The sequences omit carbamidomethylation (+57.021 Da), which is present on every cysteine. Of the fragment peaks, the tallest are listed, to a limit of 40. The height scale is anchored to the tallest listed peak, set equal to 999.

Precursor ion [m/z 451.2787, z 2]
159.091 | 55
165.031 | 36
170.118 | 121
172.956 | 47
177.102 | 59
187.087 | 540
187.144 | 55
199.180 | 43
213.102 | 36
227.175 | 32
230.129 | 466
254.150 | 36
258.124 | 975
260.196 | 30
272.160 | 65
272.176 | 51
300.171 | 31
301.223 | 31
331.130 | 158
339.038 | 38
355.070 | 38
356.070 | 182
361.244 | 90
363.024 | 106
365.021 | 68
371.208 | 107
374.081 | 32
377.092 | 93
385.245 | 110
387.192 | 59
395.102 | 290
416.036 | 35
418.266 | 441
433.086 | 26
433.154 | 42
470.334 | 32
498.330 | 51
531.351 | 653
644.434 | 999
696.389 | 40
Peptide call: AWLSAIIK
Probability: 70%
Other possibilities: none
Observed mass: 900.543 Da
Fragment annotation: 159.091 (immonium W), 199.180 (II-CO internal), 227.175 (II internal), 230.129 (a2), 254.150 (LSA-H2O internal), 258.124 (b2), 260.196 (y2), 272.160 (LSA internal), 272.176 (WL-CO internal), 300.171 (WL internal), 371.208 (b3), 385.245 (LSAI internal), 531.351 (y5), 644.434 (y6)

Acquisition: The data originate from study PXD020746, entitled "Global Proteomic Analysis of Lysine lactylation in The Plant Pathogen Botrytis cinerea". Sample conditions: organism: Botrytis cinerea; strain: B05.10; material: mycelium; genotype: wild type; medium: YEPD; extract: anti-lactyllysine enriched tryptic peptides. Proteolysis was carried out with trypsin. Mass spectrometer: Q Exactive HF. Fragmentation method: HCD.